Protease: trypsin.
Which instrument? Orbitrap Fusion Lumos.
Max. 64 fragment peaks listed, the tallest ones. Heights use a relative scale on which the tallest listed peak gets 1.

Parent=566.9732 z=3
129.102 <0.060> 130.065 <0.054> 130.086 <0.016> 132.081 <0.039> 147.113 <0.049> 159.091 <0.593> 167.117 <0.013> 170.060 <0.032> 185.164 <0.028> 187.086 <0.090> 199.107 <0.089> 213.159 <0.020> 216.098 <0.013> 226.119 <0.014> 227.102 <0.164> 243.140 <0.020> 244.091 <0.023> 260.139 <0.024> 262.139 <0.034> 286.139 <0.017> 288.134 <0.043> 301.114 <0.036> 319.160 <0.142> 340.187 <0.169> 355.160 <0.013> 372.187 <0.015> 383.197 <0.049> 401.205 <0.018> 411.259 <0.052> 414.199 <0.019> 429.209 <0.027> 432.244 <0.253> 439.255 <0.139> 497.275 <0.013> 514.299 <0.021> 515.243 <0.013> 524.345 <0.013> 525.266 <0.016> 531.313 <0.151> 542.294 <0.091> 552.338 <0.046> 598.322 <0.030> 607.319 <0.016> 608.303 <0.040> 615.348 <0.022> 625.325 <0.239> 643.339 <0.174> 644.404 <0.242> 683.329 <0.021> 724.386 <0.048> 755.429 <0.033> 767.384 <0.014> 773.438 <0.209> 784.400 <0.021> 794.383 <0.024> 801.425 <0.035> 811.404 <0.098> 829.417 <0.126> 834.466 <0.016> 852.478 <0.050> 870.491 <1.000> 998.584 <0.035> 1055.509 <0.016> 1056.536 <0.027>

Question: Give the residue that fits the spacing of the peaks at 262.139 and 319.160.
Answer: Peak-to-peak difference 57.021; matches glycine (G), residue mass 57.021.

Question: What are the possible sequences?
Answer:
- KNEGLTWPELVIGDK (0.99)

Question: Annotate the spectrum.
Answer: 129.102 y1-H2O, 130.086 y1-NH3, 147.113 y1, 159.091 imm. W, 185.164 int LV-CO, 199.107 int PE-CO, 213.159 int LV, 216.098 int NE-CO, 226.119 b2-NH3, 227.102 int PE, 244.091 int NE, 260.139 int TW-CO, 262.139 y2, 286.139 int IGD, 288.134 int TW, 301.114 int NEG, 319.160 y3, 340.187 int PEL, 355.160 b3-NH3, 372.187 b3, 401.205 int EGLT, 414.199 int NEGL, 429.209 b4, 432.244 y4, 439.255 int PELV, 514.299 a5, 525.266 b5-NH3, 531.313 y5, 542.294 b5, 552.338 int PELVI, 615.348 a6, 625.325 b6-H2O, 643.339 b6, 755.429 y7-H2O, 773.438 y7, 801.425 a7, 811.404 b7-H2O, 829.417 b7, 852.478 y8-H2O, 870.491 y8, 1055.509 b9

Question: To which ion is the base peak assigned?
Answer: m/z 870.491: y8, the last 8 residues (PELVIGDK), charge 1+.

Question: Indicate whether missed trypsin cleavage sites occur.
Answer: It contains 1, located after K1.

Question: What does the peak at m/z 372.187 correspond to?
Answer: Peak at m/z 372.187, assigned b3: the first 3 residues (KNE), charge 1+.